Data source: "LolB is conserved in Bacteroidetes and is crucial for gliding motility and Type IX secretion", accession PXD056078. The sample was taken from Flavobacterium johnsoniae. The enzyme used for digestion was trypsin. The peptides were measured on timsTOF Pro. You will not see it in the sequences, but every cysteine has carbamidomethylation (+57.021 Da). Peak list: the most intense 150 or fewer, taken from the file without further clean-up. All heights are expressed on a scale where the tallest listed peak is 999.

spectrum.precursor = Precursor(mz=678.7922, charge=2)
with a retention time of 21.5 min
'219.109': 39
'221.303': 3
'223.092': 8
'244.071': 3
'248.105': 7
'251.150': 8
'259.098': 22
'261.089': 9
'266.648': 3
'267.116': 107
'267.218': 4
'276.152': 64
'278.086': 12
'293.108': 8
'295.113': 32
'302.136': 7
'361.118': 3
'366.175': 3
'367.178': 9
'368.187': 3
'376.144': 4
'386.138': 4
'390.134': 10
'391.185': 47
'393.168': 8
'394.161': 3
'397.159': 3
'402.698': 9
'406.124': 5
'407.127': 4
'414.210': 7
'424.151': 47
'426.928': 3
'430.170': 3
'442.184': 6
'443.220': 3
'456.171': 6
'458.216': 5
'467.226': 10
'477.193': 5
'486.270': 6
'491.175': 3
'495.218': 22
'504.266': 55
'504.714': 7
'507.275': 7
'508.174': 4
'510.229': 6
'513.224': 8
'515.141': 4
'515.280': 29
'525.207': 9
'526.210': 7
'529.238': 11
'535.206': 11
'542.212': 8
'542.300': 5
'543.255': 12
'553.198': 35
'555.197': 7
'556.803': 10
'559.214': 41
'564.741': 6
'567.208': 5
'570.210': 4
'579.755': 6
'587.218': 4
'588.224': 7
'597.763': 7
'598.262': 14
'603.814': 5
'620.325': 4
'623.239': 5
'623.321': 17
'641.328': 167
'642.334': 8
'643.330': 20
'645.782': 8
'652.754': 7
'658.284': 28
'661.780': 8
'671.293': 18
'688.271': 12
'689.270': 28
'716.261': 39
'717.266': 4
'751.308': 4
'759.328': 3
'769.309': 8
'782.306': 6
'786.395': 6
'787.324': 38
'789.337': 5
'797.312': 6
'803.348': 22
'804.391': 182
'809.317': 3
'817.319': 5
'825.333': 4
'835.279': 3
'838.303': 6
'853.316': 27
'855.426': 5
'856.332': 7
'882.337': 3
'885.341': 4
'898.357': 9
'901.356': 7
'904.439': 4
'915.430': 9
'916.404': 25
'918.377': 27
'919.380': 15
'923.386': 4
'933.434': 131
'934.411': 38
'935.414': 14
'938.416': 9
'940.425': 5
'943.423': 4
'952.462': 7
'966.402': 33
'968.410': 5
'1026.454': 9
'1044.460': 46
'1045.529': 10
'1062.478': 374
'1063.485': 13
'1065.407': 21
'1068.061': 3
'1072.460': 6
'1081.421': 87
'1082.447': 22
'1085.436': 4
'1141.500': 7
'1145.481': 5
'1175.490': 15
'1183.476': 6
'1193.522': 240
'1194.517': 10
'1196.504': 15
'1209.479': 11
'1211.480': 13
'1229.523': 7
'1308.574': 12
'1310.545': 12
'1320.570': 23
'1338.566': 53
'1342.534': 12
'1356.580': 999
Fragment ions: 251.15 -> HL internal | 261.09 -> ME internal | 267.12 -> a2 | 276.15 -> y2 | 295.11 -> b2 | 390.13 -> MEE internal | 391.19 -> y3 | 402.70 -> y6(2+) | 424.15 -> b3 | 430.17 -> EYH internal | 458.22 -> y7-H2O(2+) | 467.23 -> y7(2+) | 495.22 -> HLDE internal | 504.27 -> y4 | 525.21 -> a4 | 529.24 -> YHLD internal | 543.26 -> EYHL internal | 553.20 -> b4 | 559.21 -> EEYH internal | 623.32 -> y5-H2O | 641.33 -> y5 | 642.33 -> y5 13C | 688.27 -> a5 | 716.26 -> b5 | 717.27 -> b5 13C | 786.40 -> y6-H2O | 804.39 -> y6 | 853.32 -> b6 | 915.43 -> y7-H2O | 916.40 -> y7-NH3 | 933.43 -> y7 | 938.42 -> a7 | 966.40 -> b7 | 1044.46 -> y8-H2O | 1062.48 -> y8 | 1063.49 -> y8 13C | 1081.42 -> b8 | 1175.49 -> y9-H2O | 1193.52 -> y9 | 1194.52 -> y9 13C | 1356.58 -> p
Best match: YMEEYHLDEK
Match confidence: 99%
Mods: none
Theoretical neutral mass: 1355.5704 Da
Mass error: -0.4 ppm
Cleavages seen: 8 of 9
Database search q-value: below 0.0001
Species: Flavobacterium johnsoniae
Measured neutral mass: 1355.570 Da
Residues whose order the peaks leave open: E9-K10